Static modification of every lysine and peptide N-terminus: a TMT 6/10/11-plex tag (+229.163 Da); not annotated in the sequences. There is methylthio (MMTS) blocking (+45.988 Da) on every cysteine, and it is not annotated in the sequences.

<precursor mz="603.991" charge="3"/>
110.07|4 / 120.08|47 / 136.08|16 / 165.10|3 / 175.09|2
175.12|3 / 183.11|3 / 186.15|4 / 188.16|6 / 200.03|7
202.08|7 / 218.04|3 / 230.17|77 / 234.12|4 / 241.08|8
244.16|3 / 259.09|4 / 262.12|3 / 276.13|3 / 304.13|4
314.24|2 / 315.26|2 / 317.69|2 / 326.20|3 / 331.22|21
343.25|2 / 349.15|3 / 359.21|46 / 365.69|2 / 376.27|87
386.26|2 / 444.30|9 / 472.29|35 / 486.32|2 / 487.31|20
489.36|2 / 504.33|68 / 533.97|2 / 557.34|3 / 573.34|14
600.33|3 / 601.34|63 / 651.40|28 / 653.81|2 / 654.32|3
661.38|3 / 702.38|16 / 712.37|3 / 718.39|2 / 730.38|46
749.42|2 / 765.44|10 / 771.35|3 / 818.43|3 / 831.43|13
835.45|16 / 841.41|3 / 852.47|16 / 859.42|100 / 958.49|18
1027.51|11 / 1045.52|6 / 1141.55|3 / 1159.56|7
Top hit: ELEEEVSNFQK, 99%
Modified residues: only the fixed ones | Calculated monoisotopic mass: 1808.9562 Da | Intensity explained: 90% | Bonds covered: 10 of 10 | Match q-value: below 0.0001 | Protein: Septin-11 (Septin11, Q8C1B7) | Position in protein: 387-397 | Species: Mus musculus | Measured neutral mass: 1808.951 Da | Residues the ladder does not order: none
Explained peaks: 120.08 (immonium F), 202.08 (int. SN), 230.17 (tag ion), 234.12 (int. NF-CO), 241.08 (int. EE-H2O), 244.16 (y2-NH3++), 259.09 (int. EE), 262.12 (int. NF), 276.13 (int. FQ), 317.69 (y3-NH3++), 326.20 (y3++), 331.22 (a1), 349.15 (int. SNF), 359.21 (b1), 376.27 (y1), 444.30 (a2), 472.29 (b2), 486.32 (y2-H2O), 487.31 (y2-NH3), 504.33 (y2), 573.34 (a3), 601.34 (b3), 651.40 (y3), 702.38 (a4), 712.37 (b4-H2O), 730.38 (b4), 765.44 (y4), 831.43 (a5), 835.45 (y5-NH3), 841.41 (b5-H2O), 852.47 (y5), 859.42 (b5), 958.49 (b6), 1027.51 (b7-H2O), 1045.52 (b7), 1141.55 (b8-H2O), 1159.56 (b8)

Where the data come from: The study's record names Mus musculus and Rattus norvegicus. Digest: trypsin. Data were collected on Q Exactive HF.